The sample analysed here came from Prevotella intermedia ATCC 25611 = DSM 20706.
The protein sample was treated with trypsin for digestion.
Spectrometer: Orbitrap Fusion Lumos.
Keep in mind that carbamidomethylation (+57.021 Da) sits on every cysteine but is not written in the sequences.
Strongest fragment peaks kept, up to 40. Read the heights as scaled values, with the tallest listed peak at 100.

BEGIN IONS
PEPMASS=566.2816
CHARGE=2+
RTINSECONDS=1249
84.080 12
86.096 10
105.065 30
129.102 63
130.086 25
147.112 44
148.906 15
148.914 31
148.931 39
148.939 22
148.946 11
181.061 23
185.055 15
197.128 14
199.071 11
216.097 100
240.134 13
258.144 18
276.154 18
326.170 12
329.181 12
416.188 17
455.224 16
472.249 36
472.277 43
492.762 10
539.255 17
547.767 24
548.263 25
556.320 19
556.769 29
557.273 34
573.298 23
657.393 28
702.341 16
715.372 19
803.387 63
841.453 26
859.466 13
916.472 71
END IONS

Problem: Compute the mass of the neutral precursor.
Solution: It is 1130.549 Da, since (m/z − 1.00728) × 2 gives that value.

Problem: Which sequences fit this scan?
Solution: SQLTETPNNK (90%)

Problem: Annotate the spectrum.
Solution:
- 147.112: y1
- 472.249: y4
- 573.298: y5
- 702.341: y6
- 803.387: y7
- 916.472: y8
- 216.097: b2
- 329.181: b3
- 129.102: y1-H2O
- 130.086: y1-NH3
- 455.224: y4-NH3
- 199.071: b2-NH3
- 84.080: imm(K-NH3)
- 86.096: imm(L/I)

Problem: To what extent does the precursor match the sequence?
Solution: Against the calculated m/z of 566.2857, the error is -7.2 ppm.

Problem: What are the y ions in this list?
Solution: y1, y4, y5, y6, y7 and y8.

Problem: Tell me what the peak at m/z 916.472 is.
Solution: That's y8 at m/z 916.472, in other words the last 8 residues (LTETPNNK), charge 1+.